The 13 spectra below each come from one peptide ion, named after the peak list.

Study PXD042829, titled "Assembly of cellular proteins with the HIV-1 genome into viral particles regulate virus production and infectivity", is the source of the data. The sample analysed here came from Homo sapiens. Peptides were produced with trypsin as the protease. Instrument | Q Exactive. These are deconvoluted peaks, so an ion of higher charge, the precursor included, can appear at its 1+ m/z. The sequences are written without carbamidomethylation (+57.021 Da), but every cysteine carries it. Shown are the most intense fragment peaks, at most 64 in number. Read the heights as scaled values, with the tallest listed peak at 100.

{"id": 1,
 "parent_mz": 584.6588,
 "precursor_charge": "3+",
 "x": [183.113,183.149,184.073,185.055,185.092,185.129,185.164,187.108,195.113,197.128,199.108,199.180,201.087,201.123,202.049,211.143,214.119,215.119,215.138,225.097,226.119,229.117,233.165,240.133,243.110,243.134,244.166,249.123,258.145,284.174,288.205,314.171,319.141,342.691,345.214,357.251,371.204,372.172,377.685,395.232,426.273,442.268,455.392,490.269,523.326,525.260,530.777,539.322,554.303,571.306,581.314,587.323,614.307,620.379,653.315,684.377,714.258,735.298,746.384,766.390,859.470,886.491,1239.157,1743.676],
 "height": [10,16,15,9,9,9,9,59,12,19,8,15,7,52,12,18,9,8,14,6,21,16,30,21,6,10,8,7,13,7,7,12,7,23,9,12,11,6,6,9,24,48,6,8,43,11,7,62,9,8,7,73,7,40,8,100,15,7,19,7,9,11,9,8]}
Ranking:
1) LGSIAEIDLGVPPPVM(ox)K [highly likely]
Chemical formula: C79H134N18O24S
Monoisotopic mass: 1750.9539 Da
Precursor error: +0.4 ppm
From protein: Serrate RNA effector molecule homolog (SRRT, Q9BXP5)
Peak assignments:
- y(4), 490.269
- y(5) +P, 587.323
- y(6) +P, 684.377
- y(6)^2+, 342.691
- b(3) +LGS, 258.145
- b(5) +IA, 442.268
- b(6) +E, 571.306
- y(4)-CH4SO, 426.273
- y(5)-CH4SO, 523.326
- y(6)-CH4SO, 620.379
- b(3)-H2O, 240.133
- int(IAE), 314.171

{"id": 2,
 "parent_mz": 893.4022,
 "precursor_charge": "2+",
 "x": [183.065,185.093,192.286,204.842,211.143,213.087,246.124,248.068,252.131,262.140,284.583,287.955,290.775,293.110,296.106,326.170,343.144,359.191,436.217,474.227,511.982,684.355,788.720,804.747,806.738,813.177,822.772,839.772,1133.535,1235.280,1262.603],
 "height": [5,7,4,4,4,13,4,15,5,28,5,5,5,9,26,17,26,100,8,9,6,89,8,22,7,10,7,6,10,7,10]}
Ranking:
1) ISCYEASYQPLDPDK [highly likely]
Chemical formula: C78H116N18O28S
Monoisotopic mass: 1784.7927 Da
Precursor error: -1.6 ppm
From protein: 6-phosphofructo-2-kinase/fructose-2,6-bisphosphatase 3 (PFKFB3, Q16875)
Peak assignments:
- y(2) +DK, 262.140
- y(3) +P, 359.191
- y(4) +D, 474.227
- y(6) +PL, 684.355
- y(10), 1133.535
- y(11) +E, 1262.603
- b(3)-H2O, 343.144
- int(DP-CO), 185.093
- int(PL), 211.143
- int(DP), 213.087
- int(SC), 248.068
- int(PLD), 326.170

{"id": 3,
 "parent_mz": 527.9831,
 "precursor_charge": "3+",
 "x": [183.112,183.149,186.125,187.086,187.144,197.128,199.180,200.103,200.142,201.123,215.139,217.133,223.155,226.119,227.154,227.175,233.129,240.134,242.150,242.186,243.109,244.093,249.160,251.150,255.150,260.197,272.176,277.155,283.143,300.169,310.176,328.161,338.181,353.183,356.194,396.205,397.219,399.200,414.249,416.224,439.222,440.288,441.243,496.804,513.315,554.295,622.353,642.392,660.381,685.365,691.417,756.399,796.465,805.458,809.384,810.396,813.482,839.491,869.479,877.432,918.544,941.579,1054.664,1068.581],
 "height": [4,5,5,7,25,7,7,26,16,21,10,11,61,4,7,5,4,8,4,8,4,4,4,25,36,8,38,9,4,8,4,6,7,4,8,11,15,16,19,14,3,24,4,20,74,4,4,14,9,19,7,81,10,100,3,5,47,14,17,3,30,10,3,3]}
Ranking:
1) TVGAAQLKPTLNQLK [highly likely]
Chemical formula: C70H124N20O21
Monoisotopic mass: 1580.9250 Da
Precursor error: +1.6 ppm
From protein: Serine/threonine-protein kinase WNK2 (WNK2, Q9Y3S1)
Peak assignments:
- y(2) +LK, 260.197
- y(7), 813.482
- y(8) +K, 941.579
- y(9) +L, 1054.664
- y(13)^2+, 691.417
- b(2) +TV, 201.123
- y(2)-H2O, 242.186
- y(7)-NH3, 796.465
- b(2)-H2O, 183.112
- b(3)-H2O, 240.134

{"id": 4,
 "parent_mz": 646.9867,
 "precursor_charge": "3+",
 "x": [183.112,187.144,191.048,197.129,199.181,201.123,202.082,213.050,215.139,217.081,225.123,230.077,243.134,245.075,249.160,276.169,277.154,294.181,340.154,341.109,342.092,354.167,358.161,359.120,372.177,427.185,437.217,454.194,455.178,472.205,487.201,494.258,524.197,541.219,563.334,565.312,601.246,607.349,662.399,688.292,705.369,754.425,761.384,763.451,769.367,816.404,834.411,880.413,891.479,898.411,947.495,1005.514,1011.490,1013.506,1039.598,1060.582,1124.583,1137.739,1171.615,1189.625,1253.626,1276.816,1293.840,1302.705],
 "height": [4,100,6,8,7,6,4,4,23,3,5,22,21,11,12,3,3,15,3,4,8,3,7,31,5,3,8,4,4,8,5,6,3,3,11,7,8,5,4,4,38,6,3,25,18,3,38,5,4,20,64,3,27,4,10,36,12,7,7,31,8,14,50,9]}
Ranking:
1) TLNDELEIIEGM(ox)KFDR [almost certain]
Chemical formula: C83H135N21O30S
Monoisotopic mass: 1937.9404 Da
Precursor error: -1.1 ppm
From protein: 60 kDa heat shock protein, mitochondrial (HSPD1, P10809)
Peak assignments:
- y(3) +FDR, 437.217
- y(4) +K, 565.312
- y(6) +GM(ox), 769.367
- y(7) +E, 898.411
- y(8) +I, 1011.490
- y(9) +I, 1124.583
- y(10) +E, 1253.626
- b(2) +TL, 215.139
- y(6)-CH4SO, 705.369
- y(7)-CH4SO, 834.411
- y(8)-CH4SO, 947.495
- y(9)-CH4SO, 1060.582
- y(10)-CH4SO, 1189.625
- y(11)-CH4SO, 1302.705
- b(2)-H2O, 197.129
- b(4)-NH3, 427.185
- b(14)-H2O^2+, 816.404
- a(2), 187.144
- int(DEL-H2O), 340.154
- int(NDE-H2O), 341.109
- int(ELE-H2O), 354.167
- int(DEL), 358.161
- int(NDE), 359.120
- int(ELE), 372.177
- int(LNDE), 472.205

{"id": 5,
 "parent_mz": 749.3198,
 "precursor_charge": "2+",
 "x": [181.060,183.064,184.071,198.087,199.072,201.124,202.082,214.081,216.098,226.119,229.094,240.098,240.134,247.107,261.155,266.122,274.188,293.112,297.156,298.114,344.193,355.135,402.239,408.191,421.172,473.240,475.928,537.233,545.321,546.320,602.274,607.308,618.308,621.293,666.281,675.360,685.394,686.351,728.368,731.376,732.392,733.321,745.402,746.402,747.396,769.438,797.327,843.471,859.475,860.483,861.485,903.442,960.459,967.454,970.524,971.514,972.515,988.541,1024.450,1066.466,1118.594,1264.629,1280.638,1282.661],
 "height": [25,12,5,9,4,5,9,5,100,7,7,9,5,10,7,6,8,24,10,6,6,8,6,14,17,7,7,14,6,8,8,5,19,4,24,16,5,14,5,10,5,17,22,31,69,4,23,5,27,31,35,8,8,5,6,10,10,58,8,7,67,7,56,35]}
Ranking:
1) ASSGGGGGGLMEEM(ox)NK [highly likely]
Chemical formula: C57H96N18O25S2
Monoisotopic mass: 1496.6235 Da
Precursor error: +1.0 ppm
From protein: Ena/VASP-like protein (EVL, Q9UI08)
Peak assignments:
- y(2) +NK, 261.155
- y(3) +M(ox), 408.191
- y(4) +E, 537.233
- y(5) +E, 666.281
- y(6) +M, 797.327
- y(9) +GGL, 1024.450
- y(3)-CH4SO, 344.193
- y(4)-CH4SO, 473.240
- y(6)-CH4SO, 733.321

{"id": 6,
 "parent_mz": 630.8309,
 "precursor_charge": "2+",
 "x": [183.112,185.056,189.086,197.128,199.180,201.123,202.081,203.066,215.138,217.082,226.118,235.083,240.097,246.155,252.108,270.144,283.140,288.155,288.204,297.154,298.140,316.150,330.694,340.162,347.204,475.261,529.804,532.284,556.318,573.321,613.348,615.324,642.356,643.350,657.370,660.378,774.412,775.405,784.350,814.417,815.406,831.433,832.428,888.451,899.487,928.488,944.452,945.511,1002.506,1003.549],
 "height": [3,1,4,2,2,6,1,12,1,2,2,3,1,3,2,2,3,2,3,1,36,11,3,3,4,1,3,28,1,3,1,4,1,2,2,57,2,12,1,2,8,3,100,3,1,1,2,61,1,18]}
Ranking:
1) DSLLGDKGQTAR [almost certain]
Chemical formula: C51H89N17O20
Monoisotopic mass: 1259.6470 Da
Precursor error: +0.2 ppm
From protein: DNA replication licensing factor MCM7 (MCM7, P33993)
Peak assignments:
- y(2) +AR, 246.155
- y(3) +T, 347.204
- y(4) +Q, 475.261
- y(5) +G, 532.284
- y(6) +K, 660.378
- y(6)^2+, 330.694
- y(7) +D, 775.405
- y(8) +G, 832.428
- y(9) +L, 945.511
- y(10)^2+ +L, 529.804
- y(11)^2+ +S, 573.321
- b(2) +DS, 203.066
- b(3) +L, 316.150
- y(6)-NH3, 643.350
- y(8)-H2O, 814.417
- y(8)-NH3, 815.406
- y(9)-NH3, 928.488
- b(2)-H2O, 185.056
- b(3)-H2O, 298.140
- a(3), 288.155
- int(SL-H2O), 183.112
- int(SL), 201.123

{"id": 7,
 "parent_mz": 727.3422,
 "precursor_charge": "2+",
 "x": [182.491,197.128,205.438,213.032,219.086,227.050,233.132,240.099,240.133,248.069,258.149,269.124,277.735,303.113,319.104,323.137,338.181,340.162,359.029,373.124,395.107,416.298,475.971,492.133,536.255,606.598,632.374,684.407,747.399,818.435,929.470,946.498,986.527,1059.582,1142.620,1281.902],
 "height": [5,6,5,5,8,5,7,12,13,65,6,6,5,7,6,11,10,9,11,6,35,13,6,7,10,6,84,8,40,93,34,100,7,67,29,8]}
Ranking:
1) SCM(ox)LQADSEKLR [almost certain]
Chemical formula: C57H100N18O22S2
Monoisotopic mass: 1452.6701 Da
Precursor error: -0.2 ppm
Peak assignments:
- y(3) +KLR, 416.298
- y(5) +SE, 632.374
- y(6) +D, 747.399
- y(7) +A, 818.435
- y(8) +Q, 946.498
- y(9) +L, 1059.582
- b(2) +SC, 248.069
- b(3) +M(ox), 395.107
- y(8)-NH3, 929.470
- y(10)-CH4SO, 1142.620

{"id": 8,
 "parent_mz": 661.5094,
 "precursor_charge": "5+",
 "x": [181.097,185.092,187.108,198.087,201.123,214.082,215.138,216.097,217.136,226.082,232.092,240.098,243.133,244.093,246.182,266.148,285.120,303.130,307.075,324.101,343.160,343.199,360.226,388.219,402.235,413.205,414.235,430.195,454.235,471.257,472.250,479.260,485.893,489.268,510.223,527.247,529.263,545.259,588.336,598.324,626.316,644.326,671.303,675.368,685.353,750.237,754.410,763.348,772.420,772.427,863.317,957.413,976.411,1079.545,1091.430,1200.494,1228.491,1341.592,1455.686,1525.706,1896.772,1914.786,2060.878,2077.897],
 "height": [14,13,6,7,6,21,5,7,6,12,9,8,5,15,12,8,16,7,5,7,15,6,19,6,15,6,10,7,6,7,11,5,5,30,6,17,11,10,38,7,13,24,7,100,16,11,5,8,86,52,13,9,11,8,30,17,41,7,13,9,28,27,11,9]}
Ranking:
1) YCCEHLLDHITNNQDFKGSAGAPSVENVK [almost certain]
Chemical formula: C140H215N41O48S2
Monoisotopic mass: 3302.5085 Da
Precursor error: +0.7 ppm
From protein: Protein phosphatase 1A (PPM1A, P35813)
Peak assignments:
- y(2) +VK, 246.182
- y(3) +N, 360.226
- y(4) +E, 489.268
- y(5) +V, 588.336
- y(6) +S, 675.368
- y(7) +P, 772.420
- b(2) +YC, 324.101
- b(5) +CEH, 750.237
- b(6) +L, 863.317
- b(7) +L, 976.411
- b(8) +D, 1091.430
- b(9) +H, 1228.491
- b(10) +I, 1341.592
- b(15)^2+, 957.413
- b(16) +F, 2060.878
- y(3)-NH3, 343.199
- y(4)-H2O, 471.257
- y(7)-H2O, 754.410
- b(15)-NH3, 1896.772
- a(9), 1200.494
- int(PS), 185.092
- int(SV), 187.108
- int(TN-H2O), 198.087
- int(IT), 215.138
- int(TN), 216.097
- int(QD), 244.093
- int(VEN), 343.160
- int(PSVE), 413.205
- int(SVEN), 430.195
- int(HLLD), 479.260
- int(PSVEN), 527.247
- int(PSVENV), 626.316

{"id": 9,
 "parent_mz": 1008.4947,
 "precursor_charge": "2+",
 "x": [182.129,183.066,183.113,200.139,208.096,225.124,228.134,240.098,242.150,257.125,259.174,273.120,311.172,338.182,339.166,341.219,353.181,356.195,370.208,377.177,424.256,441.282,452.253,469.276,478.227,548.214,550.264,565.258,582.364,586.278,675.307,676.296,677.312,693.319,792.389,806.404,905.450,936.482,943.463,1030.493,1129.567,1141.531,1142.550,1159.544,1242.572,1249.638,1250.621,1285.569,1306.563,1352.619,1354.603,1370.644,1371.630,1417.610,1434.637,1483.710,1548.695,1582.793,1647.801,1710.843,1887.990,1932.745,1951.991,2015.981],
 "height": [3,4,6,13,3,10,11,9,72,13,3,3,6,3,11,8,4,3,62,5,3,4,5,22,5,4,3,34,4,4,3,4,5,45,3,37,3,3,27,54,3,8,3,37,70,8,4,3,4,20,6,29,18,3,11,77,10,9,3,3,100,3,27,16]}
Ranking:
1) LQQVLQM(ox)ESHIQSTSDR [almost certain]
Chemical formula: C82H138N26O31S
Monoisotopic mass: 2014.9742 Da
Precursor error: +0.3 ppm
From protein: Importin subunit beta-1 (KPNB1, Q14974)
Peak assignments:
- y(3) +SDR, 377.177
- y(4) +T, 478.227
- y(5) +S, 565.258
- y(6) +Q, 693.319
- y(7) +I, 806.404
- y(8) +H, 943.463
- y(9) +S, 1030.493
- y(10) +E, 1159.544
- y(11) +M(ox), 1306.563
- y(12) +Q, 1434.637
- b(2) +LQ, 242.150
- b(3) +Q, 370.208
- b(4) +V, 469.276
- b(5) +L, 582.364
- y(2)-NH3, 273.120
- y(6)-H2O, 675.307
- y(6)-NH3, 676.296
- y(10)-H2O, 1141.531
- y(11)-CH4SO, 1242.572
- y(12)-NH3, 1417.610
- y(13)-CH4SO, 1483.710
- y(14)-CH4SO, 1582.793
- y(15)-CH4SO, 1710.843
- b(2)-NH3, 225.124
- b(3)-NH3, 353.181
- b(4)-NH3, 452.253
- a(4), 441.282
- p, 2015.981
- int(QV-CO), 200.139
- int(QV), 228.134
- int(QQ), 257.125
- int(SHI), 338.182
- int(QVL), 341.219
- int(QQV), 356.195

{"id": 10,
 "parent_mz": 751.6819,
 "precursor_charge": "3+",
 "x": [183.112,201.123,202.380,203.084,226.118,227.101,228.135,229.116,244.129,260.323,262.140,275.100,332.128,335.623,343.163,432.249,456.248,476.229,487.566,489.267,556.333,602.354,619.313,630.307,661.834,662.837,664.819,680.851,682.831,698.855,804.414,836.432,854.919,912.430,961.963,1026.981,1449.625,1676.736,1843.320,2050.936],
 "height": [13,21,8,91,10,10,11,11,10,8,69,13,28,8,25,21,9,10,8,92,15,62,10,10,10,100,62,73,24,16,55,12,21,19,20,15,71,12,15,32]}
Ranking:
1) AMEVDERPTEQYSDIGGLDK [highly likely]
Chemical formula: C94H149N25O37S
Monoisotopic mass: 2252.0267 Da
Precursor error: -1.3 ppm
From protein: 26S proteasome regulatory subunit 6A (PSMC3, P17980)
Peak assignments:
- y(2) +DK, 262.140
- y(4) +GL, 432.249
- y(5) +G, 489.267
- y(6) +I, 602.354
- y(8) +SD, 804.414
- y(18), 2050.936
- b(2) +AM, 203.084
- b(3) +E, 332.128
- b(12), 1449.625
- y(2)-H2O, 244.129
- int(EV-CO), 201.123
- int(IGG), 228.135
- int(EV), 229.116
- int(DIGG), 343.163

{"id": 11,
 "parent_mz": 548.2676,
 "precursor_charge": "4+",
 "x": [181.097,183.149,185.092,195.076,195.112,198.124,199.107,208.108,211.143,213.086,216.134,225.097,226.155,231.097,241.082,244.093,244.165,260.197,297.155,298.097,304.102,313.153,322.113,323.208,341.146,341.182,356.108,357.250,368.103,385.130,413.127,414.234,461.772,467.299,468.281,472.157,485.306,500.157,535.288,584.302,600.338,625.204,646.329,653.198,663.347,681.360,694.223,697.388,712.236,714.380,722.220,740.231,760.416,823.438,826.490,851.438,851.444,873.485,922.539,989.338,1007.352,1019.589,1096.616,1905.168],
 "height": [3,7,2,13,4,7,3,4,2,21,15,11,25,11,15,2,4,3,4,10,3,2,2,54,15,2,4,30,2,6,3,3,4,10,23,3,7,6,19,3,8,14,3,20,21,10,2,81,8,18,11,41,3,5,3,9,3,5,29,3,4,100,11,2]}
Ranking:
1) EEDCHSPTSKPPKPDQPLK [highly likely]
Chemical formula: C93H148N26O33S
Monoisotopic mass: 2189.0423 Da
Precursor error: -0.5 ppm
From protein: Eukaryotic translation initiation factor 4B (EIF4B, P23588)
Peak assignments:
- y(2) +LK, 260.197
- y(3) +P, 357.250
- y(4) +Q, 485.306
- y(5) +D, 600.338
- y(6) +P, 697.388
- y(8) +PK, 922.539
- y(8)^2+, 461.772
- y(9) +P, 1019.589
- y(4)-H2O, 467.299
- y(4)-NH3, 468.281
- b(2)-H2O, 241.082
- b(3)-H2O, 356.108
- b(5)-H2O, 653.198
- b(6)-H2O, 740.231
- a(2), 231.097
- int(PT-H2O), 181.097
- int(PL-CO), 183.149
- int(SP), 185.092
- int(PP), 195.112
- int(SK-H2O), 198.124
- int(PT), 199.107
- int(PL), 211.143
- int(PD), 213.086
- int(SK), 216.134
- int(HS), 225.097
- int(KP), 226.155
- int(DQ), 244.093
- int(CH), 298.097
- int(KPP), 323.208
- int(PDQ), 341.146
- int(KPD), 341.182
- int(CHS), 385.130
- int(DCH), 413.127
- int(PTSK), 414.234
- int(DCHS), 500.157
- int(PPKPD), 535.288
- int(PPKPDQ), 663.347

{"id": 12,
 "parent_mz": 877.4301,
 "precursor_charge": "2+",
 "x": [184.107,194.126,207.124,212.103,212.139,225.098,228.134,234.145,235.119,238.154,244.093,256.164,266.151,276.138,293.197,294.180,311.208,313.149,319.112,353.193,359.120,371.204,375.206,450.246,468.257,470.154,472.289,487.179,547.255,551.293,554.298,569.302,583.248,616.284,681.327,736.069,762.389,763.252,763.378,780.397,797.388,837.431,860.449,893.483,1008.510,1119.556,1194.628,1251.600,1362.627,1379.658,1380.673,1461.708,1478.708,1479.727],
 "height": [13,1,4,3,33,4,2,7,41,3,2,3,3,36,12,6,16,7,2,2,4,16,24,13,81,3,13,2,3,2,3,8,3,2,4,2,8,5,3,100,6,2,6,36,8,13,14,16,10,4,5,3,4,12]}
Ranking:
1) M(ox)KVQDQDLPNTPHSK [almost certain]
Chemical formula: C73H120N22O26S
Monoisotopic mass: 1752.8465 Da
Precursor error: -0.5 ppm
From protein: Desmocollin-1 (DSC1, Q08554)
Peak assignments:
- y(2) +SK, 234.145
- y(3) +H, 371.204
- y(4) +P, 468.257
- y(5) +T, 569.302
- y(7) +PN, 780.397
- y(8) +L, 893.483
- y(9) +D, 1008.510
- y(11) +DQ, 1251.600
- y(12) +Q, 1379.658
- y(13) +V, 1478.708
- b(2) +M(ox)K, 276.138
- b(3) +V, 375.206
- y(3)-H2O, 353.193
- y(4)-H2O, 450.246
- y(5)-H2O, 551.293
- y(7)-H2O, 762.389
- y(7)-NH3, 763.378
- y(10)-NH3, 1119.556
- y(12)-NH3, 1362.627
- y(12)-H2O^2+, 681.327
- y(13)-NH3, 1461.708
- b(2)-CH4SO, 212.139
- b(3)-CH4SO, 311.208
- b(5)-CH4SO, 554.298
- int(PN-CO), 184.107
- int(PH-CO), 207.124
- int(PN), 212.103
- int(HS), 225.098
- int(VQ), 228.134
- int(PH), 235.119
- int(QD), 244.093
- int(PNT), 313.149
- int(DQD), 359.120
- int(QDQD), 487.179
- y(12) 13C, 1380.673

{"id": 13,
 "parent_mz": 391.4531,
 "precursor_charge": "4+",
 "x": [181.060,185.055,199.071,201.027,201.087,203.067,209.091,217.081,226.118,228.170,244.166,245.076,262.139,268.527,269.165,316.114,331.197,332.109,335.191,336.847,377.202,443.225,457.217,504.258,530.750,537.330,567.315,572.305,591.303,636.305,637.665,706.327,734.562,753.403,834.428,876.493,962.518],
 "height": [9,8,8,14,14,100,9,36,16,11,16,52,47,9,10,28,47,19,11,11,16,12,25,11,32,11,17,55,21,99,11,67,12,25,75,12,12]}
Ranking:
1) VSDEAVKKDSELDK [highly likely]
Chemical formula: C65H111N17O27
Monoisotopic mass: 1561.7835 Da
Precursor error: -0.2 ppm
From protein: Protein phosphatase 1B (PPM1B, O75688)
Peak assignments:
- y(2) +DK, 262.139
- y(4) +EL, 504.258
- y(5) +S, 591.303
- y(6) +D, 706.327
- y(7) +K, 834.428
- y(8) +K, 962.518
- int(DEA), 316.114
- int(SDE), 332.109